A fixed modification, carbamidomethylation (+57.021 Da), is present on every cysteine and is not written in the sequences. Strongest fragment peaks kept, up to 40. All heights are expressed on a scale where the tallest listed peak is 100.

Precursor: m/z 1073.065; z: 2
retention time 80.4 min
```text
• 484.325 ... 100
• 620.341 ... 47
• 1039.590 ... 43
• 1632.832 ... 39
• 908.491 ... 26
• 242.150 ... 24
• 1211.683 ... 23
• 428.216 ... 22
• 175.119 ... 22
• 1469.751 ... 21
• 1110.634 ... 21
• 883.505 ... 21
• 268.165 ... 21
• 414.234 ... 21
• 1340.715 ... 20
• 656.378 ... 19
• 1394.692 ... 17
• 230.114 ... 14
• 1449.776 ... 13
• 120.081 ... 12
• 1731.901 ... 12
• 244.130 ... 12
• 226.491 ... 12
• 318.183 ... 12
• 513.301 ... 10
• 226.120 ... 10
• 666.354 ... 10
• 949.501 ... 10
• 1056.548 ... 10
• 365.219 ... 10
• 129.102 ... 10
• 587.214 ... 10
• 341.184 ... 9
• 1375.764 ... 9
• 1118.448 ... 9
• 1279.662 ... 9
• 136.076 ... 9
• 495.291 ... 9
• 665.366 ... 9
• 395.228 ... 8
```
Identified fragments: 175.119 is y1, 484.325 is y4, 656.378 is y6, 883.505 is y8, 1039.590 is y10, 1110.634 is y11, 1211.683 is y12, 1340.715 is y13, 1469.751 is y14, 1632.832 is y15, 1731.901 is y16, 414.234 is b4, 513.301 is b5, 268.165 is b3-18, 495.291 is b5-18, 230.114 is int(TAG), 242.150 is int(IQ), 136.076 is imm Y
ID: ATIQVYEETAGVQVGDPVLR
Confidence in the match: near certain
Other possibilities: none close
Share of listed intensity explained: 60%; Bonds covered: 11 of 19

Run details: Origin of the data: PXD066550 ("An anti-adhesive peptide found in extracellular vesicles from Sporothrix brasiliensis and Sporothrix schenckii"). The sample under study is from Sporothrix sp. Digest: trypsin. Setup: Orbitrap Exploris 480, HCD.